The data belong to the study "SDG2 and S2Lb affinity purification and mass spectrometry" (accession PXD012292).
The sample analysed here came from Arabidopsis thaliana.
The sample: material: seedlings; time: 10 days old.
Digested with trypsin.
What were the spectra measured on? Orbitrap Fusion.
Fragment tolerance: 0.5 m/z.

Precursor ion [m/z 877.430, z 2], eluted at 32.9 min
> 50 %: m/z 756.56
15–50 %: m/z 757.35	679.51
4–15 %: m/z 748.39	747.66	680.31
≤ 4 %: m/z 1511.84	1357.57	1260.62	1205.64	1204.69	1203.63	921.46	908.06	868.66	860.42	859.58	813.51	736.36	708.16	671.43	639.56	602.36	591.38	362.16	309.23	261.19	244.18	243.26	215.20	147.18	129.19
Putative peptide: ELPGPGPGQGQGPGYTNK (prob. 99%)
PTMs: none | Chemical formula: C76H116N22O26 | Calculated monoisotopic mass: 1752.8431 Da | Explained intensity: 68% | Bond coverage: 9 of 17 | Precursor neutral mass: 1752.845 Da | Order not shown by the fragments: E1-L2, G4-P5, P7-Q9, G10-Q11, G12-Y15
Peak identities: [(129.19, "y1-H2O"), (147.18, "y1"), (215.20, "a2"), (261.19, "y2"), (362.16, "y3"), (679.51, "y6 or y14++"), (708.16, "y15++"), (736.36, "y7"), (756.56, "y16++"), (868.66, "precursor-H2O++"), (921.46, "y9"), (1203.63, "y12"), (1204.69, "y12 isotope"), (1260.62, "y13")]